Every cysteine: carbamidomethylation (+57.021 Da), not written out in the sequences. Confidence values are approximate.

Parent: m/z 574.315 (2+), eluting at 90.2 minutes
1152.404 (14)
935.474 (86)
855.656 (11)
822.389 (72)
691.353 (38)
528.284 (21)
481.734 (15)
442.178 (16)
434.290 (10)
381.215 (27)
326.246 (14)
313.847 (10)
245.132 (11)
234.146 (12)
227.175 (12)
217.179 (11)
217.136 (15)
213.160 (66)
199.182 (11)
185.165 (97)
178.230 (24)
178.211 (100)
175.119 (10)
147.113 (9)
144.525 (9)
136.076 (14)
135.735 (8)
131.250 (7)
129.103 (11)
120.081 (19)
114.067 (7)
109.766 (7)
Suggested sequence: VLIMYFFSK (confidence 99%)
Modifications: none | Formula: C58H86N10O12S | Calculated mass: 1146.6147 Da | Share of listed intensity explained: 69% | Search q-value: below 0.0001 | Taxon: Homo sapiens | Precursor neutral mass: 1146.615 Da
Peak assignments: a2 185.165; y7 935.474; y6 822.389; b2 213.160; y5 691.353; y3 381.215; y4 528.284; immonium F 120.081; int(MYF) 442.178; int(IM-28) 217.136; immonium Y 136.076; b3 326.246; y2 234.146; int(LI) 227.175; int(IM) 245.132; int(LI-28) 199.182; y1-18 129.103; y1 147.113

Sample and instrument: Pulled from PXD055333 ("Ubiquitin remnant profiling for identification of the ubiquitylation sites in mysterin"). organism=Homo sapiens. Conditions of this sample: strain: HEK293T; material: cells; genotype: mysterin RING finger and ATPase mutant (H4014N/K2426A/K2775A) overexpression; extract: K-ε-GG ubiquitin remnant peptide enrichment. Digestion protease: trypsin. Instrument: Orbitrap Fusion Lumos; fragmentation: HCD.